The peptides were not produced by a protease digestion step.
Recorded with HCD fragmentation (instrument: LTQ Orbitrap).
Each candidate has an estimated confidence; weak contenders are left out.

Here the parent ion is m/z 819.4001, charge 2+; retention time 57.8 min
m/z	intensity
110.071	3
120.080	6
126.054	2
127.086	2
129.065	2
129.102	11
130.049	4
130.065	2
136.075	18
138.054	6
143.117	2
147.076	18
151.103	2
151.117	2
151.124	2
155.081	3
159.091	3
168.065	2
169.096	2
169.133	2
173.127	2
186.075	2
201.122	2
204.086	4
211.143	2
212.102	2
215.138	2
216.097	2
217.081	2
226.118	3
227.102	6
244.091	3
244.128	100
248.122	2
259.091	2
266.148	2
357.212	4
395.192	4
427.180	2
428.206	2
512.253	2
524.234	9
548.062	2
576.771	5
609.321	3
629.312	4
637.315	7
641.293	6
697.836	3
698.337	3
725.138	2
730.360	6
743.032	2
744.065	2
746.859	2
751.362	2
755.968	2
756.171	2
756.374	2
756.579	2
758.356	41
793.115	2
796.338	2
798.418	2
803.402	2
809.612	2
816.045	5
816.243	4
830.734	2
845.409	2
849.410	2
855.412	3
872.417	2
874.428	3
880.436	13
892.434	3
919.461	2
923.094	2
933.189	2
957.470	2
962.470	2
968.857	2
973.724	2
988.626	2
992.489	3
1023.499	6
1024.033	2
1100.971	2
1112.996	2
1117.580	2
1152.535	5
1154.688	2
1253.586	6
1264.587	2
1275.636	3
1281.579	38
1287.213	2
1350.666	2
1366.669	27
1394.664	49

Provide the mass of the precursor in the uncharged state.
Neutral mass: 1636.786 Da; formula: (m/z − 1.00728) × 2.

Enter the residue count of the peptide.
15 residues.

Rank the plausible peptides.
TGGRAWEPPAEELPQ
Confidence in the match: 0.99

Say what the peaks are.
129.065 = y1-H2O+, 130.049 = y1-NH3+, 147.076 = y1+, 159.091 = imm(W), 169.096 = internal-PA, 211.143 = internal-LP, 216.097 = b3+, 226.118 = y2-H2O+, 227.102 = y2-NH3+, 244.128 = y2+, 259.091 = internal-EE, 266.148 = internal-PPA, 357.212 = y3+, 395.192 = internal-EPPA, 427.180 = internal-PAEE, 428.206 = b8++, 512.253 = b10++, 524.234 = internal-PPAEE, 576.771 = b11++, 629.312 = b6+, 637.315 = internal-PPAEEL, 641.293 = b12++, 697.836 = b13++, 698.337 = b13++ M+1, 730.360 = a7+, 758.356 = b7+, 855.412 = b8+, 880.436 = y8+, 1023.499 = b10+, 1152.535 = b11+, 1253.586 = a12+, 1281.579 = b12+, 1366.669 = a13+, 1394.664 = b13+